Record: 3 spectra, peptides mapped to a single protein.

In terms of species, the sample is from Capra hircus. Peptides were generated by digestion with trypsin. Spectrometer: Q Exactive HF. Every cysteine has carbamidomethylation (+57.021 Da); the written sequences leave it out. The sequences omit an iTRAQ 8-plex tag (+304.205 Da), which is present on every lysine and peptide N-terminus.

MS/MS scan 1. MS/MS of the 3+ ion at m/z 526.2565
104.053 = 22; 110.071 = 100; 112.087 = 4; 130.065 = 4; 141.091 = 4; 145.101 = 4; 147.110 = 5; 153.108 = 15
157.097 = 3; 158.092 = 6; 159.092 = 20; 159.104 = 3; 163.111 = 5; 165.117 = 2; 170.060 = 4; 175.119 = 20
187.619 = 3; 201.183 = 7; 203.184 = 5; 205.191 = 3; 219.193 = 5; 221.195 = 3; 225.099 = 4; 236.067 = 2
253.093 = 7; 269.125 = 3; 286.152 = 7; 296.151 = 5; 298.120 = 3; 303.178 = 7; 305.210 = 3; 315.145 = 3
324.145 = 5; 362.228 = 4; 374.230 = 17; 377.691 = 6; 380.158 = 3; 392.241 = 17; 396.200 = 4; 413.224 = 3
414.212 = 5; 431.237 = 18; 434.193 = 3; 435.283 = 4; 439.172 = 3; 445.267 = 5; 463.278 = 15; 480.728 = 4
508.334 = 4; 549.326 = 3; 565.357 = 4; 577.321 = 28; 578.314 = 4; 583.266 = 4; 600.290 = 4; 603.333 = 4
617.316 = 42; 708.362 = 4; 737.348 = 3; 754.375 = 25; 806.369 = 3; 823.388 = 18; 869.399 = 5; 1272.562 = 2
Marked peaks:
y(1): 175.119
y(2): 303.178
y(3): 431.237
y(4): 617.316
y(5): 754.375
y(5)^2+: 377.691
y(6): 869.399
b(1): 392.241
b(2): 463.278
b(3): 577.321
b(4): 708.362
b(5): 823.388
b(6)^2+: 480.728
y(1)-17: 158.092
y(2)-17: 286.152
y(3)-18: 413.224
y(3)-17: 414.212
y(4)-17: 600.290
y(5)-17: 737.348
b(2)-18: 445.267
b(5)-17: 806.369
a(2): 435.283
a(3): 549.326
internal DH-28: 225.099
internal DH: 253.093
internal HW-28: 296.151
internal WQ: 315.145
internal HW: 324.145
internal DHW: 439.172
imm M: 104.053
imm H: 110.071
imm R-17: 112.087
imm W: 159.092
cleaved tag: 305.210
What it could be:
1. SANMDHWQQR [almost certain]

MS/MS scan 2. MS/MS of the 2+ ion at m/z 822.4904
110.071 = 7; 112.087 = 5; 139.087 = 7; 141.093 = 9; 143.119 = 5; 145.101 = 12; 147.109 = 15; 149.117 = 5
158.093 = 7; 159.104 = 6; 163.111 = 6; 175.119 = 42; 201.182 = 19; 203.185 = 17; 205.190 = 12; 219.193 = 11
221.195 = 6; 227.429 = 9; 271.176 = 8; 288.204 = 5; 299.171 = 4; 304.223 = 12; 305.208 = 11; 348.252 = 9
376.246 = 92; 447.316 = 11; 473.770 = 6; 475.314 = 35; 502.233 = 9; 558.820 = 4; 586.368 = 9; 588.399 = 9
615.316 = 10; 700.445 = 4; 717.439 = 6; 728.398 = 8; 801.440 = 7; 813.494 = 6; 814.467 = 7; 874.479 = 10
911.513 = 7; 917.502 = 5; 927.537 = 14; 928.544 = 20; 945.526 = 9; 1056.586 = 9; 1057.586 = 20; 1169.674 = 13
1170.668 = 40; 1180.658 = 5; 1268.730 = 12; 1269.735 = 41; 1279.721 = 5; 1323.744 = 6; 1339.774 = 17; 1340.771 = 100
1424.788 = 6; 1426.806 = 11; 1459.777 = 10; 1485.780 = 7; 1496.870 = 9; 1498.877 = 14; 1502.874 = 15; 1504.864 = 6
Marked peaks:
y(1): 175.119
y(2): 288.204
y(6): 586.368
y(8): 813.494
y(9): 927.537
y(10): 1056.586
y(11): 1169.674
y(12): 1268.730
b(1): 376.246
b(2): 475.314
b(3): 588.399
b(4): 717.439
b(6): 945.526
y(1)-17: 158.093
y(2)-17: 271.176
b(5)-17: 814.467
b(11)-17: 1339.774
a(1): 348.252
a(2): 447.316
internal GAAV: 299.171
imm R-17: 112.087
What it could be:
1. AVLENNLGAAVLR [almost certain]

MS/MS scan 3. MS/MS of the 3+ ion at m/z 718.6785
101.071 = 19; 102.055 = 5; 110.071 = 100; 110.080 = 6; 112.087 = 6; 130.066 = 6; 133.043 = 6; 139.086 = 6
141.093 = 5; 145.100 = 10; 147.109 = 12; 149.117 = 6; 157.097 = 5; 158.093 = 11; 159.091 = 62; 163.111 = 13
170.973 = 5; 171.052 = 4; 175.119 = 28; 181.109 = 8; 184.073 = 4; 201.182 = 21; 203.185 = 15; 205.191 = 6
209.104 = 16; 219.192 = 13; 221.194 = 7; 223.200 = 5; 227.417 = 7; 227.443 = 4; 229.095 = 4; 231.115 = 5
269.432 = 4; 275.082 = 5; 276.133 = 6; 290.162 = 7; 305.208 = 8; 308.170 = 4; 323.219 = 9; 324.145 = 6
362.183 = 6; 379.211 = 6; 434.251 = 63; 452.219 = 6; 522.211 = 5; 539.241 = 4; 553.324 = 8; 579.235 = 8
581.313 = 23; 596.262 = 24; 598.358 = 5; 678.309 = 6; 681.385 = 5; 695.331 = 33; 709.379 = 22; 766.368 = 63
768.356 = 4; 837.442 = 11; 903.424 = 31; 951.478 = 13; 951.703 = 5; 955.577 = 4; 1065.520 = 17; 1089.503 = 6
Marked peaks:
y(1): 175.119
y(3): 379.211
y(4): 539.241
y(5): 596.262
y(6): 695.331
y(7): 766.368
y(8): 903.424
y(8)^2+: 452.219
y(9): 1089.503
b(1): 434.251
b(2): 581.313
b(3): 709.379
b(4): 837.442
b(5): 951.478
b(6): 1065.520
y(1)-17: 158.093
y(3)-17: 362.183
y(4)-17: 522.211
y(5)-17: 579.235
y(6)-17: 678.309
a(2): 553.324
a(3): 681.385
internal VG: 157.097
internal HA-28: 181.109
internal HA: 209.104
internal NN: 229.095
internal GCG: 275.082
internal FQ: 276.133
internal HAV: 308.170
internal WH: 324.145
imm Q: 101.071
imm E: 102.055
imm H: 110.071
imm R-17: 112.087
imm C(cam): 133.043
imm W: 159.091
What it could be:
1. EFQQNNWHAVGCGFR [almost certain]

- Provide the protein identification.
  Methionine adenosyltransferase 2 subunit beta (MAT2B, A0A8C2QS84).

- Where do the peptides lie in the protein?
  EFQQNNWHAVGCGFR (128-142), AVLENNLGAAVLR (250-262), SANMDHWQQR (291-300).

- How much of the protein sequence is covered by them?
  The coverage comes to 38 of 415 residues, or 9%.